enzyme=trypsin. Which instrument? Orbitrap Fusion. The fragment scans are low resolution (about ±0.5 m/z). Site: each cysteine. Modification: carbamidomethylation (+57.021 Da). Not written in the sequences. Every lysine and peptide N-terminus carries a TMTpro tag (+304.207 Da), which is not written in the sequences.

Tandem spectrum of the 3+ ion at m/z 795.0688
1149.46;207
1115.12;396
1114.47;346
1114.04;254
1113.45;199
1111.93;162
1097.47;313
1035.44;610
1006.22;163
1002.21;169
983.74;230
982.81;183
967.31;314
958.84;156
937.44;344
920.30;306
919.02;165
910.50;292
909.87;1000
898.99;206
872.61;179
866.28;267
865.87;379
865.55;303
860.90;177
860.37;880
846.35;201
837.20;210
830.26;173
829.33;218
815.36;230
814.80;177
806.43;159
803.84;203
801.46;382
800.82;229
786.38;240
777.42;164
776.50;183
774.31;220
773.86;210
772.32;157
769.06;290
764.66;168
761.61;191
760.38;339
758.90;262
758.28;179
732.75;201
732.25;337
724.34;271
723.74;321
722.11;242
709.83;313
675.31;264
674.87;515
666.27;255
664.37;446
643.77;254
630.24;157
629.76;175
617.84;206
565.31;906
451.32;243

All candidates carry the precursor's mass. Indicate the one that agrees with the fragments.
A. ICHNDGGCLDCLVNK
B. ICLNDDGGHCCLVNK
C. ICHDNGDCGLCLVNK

(B)
Matched b and y ions: 13 for A, 19 for B and 12 for C.

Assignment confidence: very strong, 99%
Annotated peaks: y1 (451.32) | y2 (565.31) | y3 (664.37) | y5 (937.44) | y6 (1097.47) | y7(2+) (617.84) | y9(2+) (674.87) | y10(2+) (732.25) | b5 (920.30) | b6 (1035.44) | b8 (1149.46) | b9(2+) (643.77) | b10(2+) (723.74) | b11(2+) (803.84) | b12(2+) (860.37) | b13(2+) (909.87) | b14(2+) (967.31)